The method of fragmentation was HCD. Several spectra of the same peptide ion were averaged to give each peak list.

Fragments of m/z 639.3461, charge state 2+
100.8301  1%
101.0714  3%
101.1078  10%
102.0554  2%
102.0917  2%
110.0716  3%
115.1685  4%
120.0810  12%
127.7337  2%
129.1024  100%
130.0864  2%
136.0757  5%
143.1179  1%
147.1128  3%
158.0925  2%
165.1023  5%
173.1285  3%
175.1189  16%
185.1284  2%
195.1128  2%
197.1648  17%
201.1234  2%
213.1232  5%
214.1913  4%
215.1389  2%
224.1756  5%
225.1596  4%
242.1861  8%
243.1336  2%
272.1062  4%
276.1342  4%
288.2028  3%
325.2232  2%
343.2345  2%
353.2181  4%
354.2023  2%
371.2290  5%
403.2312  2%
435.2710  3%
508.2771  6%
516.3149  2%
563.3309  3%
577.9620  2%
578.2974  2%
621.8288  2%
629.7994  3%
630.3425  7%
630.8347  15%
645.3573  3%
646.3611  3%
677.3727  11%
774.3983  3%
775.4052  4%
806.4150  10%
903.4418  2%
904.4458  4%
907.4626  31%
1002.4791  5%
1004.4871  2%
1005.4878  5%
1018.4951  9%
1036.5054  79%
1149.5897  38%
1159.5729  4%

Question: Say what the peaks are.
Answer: 175.1189 y1 +R, 288.2028 y2 +L, 435.2710 y3 +F, 563.3309 y4 +Q, 677.3727 y5 +N, 806.4150 y6 +E, 907.4626 y7 +T, 1036.5054 y8 +E, 1149.5897 y9 +I, 242.1861 b2 +KI, 371.2290 b3 +E, 158.0925 y1-NH3, 1018.4951 y8-H2O, 224.1756 b2-H2O, 225.1596 b2-NH3, 353.2181 b3-H2O, 354.2023 b3-NH3, 101.1078 a1, 214.1913 a2, 343.2345 a3, 630.3425 prec-H2O++, 630.8347 prec-NH3++, 215.1389 int IE-CO, 243.1336 int IE, 276.1342 int QF, 101.0714 Imm-Q, 102.0554 Imm-E, 120.0810 Imm-F

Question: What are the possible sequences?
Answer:
1. KIETENQFLR (prob. 99%)

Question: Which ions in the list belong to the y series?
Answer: y1, y2, y3, y4, y5, y6, y7, y8 and y9.

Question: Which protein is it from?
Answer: Homoserine O-succinyltransferase (metAS, P07623), residues 47 to 56.